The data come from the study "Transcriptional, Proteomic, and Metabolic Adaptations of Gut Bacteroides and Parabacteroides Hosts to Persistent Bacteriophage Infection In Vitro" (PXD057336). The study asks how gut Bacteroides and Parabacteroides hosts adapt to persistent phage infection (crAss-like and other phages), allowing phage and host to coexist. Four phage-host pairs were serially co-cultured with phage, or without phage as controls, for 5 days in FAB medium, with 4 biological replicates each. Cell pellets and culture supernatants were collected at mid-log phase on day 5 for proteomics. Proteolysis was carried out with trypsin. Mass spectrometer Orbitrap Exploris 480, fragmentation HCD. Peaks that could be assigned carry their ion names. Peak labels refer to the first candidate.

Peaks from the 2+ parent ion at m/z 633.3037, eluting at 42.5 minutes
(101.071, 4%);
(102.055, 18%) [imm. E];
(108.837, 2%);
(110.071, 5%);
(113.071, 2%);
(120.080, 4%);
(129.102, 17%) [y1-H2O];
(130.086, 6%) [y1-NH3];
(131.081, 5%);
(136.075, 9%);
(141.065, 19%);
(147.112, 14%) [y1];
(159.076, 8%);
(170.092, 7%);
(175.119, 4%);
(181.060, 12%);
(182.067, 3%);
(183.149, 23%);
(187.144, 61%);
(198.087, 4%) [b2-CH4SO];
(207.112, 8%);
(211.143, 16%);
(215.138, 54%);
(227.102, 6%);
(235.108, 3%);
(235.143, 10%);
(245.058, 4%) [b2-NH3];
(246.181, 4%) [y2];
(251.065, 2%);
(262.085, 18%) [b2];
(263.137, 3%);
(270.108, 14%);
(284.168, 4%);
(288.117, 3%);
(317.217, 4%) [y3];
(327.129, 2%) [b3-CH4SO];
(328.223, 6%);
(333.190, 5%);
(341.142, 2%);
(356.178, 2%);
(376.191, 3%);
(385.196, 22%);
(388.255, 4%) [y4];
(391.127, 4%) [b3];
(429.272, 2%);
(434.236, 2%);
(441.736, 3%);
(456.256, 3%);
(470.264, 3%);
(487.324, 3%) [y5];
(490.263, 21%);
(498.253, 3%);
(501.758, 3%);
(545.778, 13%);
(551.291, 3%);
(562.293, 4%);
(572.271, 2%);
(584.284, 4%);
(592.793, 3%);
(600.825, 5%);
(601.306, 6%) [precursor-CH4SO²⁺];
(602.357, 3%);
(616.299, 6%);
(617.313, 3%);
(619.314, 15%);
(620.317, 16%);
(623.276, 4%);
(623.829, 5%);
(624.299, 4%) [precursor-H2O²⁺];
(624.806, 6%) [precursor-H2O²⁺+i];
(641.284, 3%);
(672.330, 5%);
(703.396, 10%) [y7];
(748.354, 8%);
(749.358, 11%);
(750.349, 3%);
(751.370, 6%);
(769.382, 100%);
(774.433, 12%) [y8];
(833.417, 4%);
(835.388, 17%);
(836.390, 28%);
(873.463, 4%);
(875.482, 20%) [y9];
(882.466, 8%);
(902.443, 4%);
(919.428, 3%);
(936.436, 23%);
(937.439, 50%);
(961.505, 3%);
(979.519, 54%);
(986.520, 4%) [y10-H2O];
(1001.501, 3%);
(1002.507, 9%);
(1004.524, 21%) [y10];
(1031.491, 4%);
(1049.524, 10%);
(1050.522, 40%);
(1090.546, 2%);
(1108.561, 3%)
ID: NM[+15.9949]ETATDVAAVK
How sure: very likely, 90%
Chemical formula: C51H88N14O21S
Backbone bonds with an ion: 9 of 11
From protein: Protein GrpE (grpE, A0A412XUZ5)
Neutral mass: 1264.593 Da
Order not fixed by the main ion series: N1-M2, T6-D7